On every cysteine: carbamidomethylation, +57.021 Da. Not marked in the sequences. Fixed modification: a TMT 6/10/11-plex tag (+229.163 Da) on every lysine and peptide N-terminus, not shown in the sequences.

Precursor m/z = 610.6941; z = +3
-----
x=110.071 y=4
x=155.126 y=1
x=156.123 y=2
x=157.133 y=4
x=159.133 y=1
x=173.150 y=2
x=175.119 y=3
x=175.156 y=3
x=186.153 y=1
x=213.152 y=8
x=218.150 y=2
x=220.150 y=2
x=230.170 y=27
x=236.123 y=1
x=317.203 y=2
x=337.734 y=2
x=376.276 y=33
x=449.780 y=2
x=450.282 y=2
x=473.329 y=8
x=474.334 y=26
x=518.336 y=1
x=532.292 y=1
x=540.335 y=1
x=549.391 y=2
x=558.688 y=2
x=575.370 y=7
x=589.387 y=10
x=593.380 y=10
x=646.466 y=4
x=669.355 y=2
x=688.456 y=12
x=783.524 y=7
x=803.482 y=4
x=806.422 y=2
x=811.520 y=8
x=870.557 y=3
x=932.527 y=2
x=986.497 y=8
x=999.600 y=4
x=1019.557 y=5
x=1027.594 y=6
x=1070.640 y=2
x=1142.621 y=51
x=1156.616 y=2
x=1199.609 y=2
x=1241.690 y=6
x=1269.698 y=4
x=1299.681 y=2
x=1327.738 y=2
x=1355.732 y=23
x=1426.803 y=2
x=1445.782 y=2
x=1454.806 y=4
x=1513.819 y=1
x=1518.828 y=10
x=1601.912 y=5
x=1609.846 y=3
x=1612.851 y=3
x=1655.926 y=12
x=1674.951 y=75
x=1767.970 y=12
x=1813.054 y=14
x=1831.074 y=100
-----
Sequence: SKHSEDVNVK [99%]
PTMs: only the fixed ones; Molecular formula: C71[13C]12H139N18[15N]3O24; Calculated mass: 1829.0615 Da; Explained intensity: 39%; Cleavages seen: 9 of 9; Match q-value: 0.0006; Organism: Homo sapiens; Precursor neutral mass: 1829.060 Da; Order taken from the database: none
Fragment annotation:
-----
x=110.071 y=4 "imm. H"
x=155.126 y=1 "unassigned"
x=156.123 y=2 "unassigned"
x=157.133 y=4 "unassigned"
x=159.133 y=1 "unassigned"
x=173.150 y=2 "unassigned"
x=175.119 y=3 "unassigned"
x=175.156 y=3 "unassigned"
x=186.153 y=1 "unassigned"
x=213.152 y=8 "unassigned"
x=218.150 y=2 "unassigned"
x=220.150 y=2 "unassigned"
x=230.170 y=27 "tag ion"
x=236.123 y=1 "unassigned"
x=317.203 y=2 "b1"
x=337.734 y=2 "b2++"
x=376.276 y=33 "y1"
x=449.780 y=2 "b4++"
x=450.282 y=2 "b4++ M+1"
x=473.329 y=8 "unassigned"
x=474.334 y=26 "unassigned"
x=518.336 y=1 "unassigned"
x=532.292 y=1 "unassigned"
x=540.335 y=1 "unassigned"
x=549.391 y=2 "unassigned"
x=558.688 y=2 "unassigned"
x=575.370 y=7 "unassigned"
x=589.387 y=10 "y3"
x=593.380 y=10 "unassigned"
x=646.466 y=4 "a2"
x=669.355 y=2 "unassigned"
x=688.456 y=12 "y4"
x=783.524 y=7 "a3"
x=803.482 y=4 "y5"
x=806.422 y=2 "unassigned"
x=811.520 y=8 "b3"
x=870.557 y=3 "unassigned"
x=932.527 y=2 "y6"
x=986.497 y=8 "unassigned"
x=999.600 y=4 "a5"
x=1019.557 y=5 "y7"
x=1027.594 y=6 "b5"
x=1070.640 y=2 "unassigned"
x=1142.621 y=51 "b6"
x=1156.616 y=2 "y8"
x=1199.609 y=2 "unassigned"
x=1241.690 y=6 "b7"
x=1269.698 y=4 "unassigned"
x=1299.681 y=2 "unassigned"
x=1327.738 y=2 "a8"
x=1355.732 y=23 "b8"
x=1426.803 y=2 "a9"
x=1445.782 y=2 "unassigned"
x=1454.806 y=4 "b9"
x=1513.819 y=1 "unassigned"
x=1518.828 y=10 "unassigned"
x=1601.912 y=5 "unassigned"
x=1609.846 y=3 "unassigned"
x=1612.851 y=3 "unassigned"
x=1655.926 y=12 "unassigned"
x=1674.951 y=75 "unassigned"
x=1767.970 y=12 "unassigned"
x=1813.054 y=14 "unassigned"
x=1831.074 y=100 "unassigned"
-----

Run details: This one is from Homo sapiens. The sample: material: esophageal biopsy; multiplexed: Barrett's esophagus, paired adjacent normal and non-Barrett's control biopsies. Digestion: trypsin. Instrument | Q Exactive HF-X. Charge deconvolution was applied to those fragments whose charge was readable.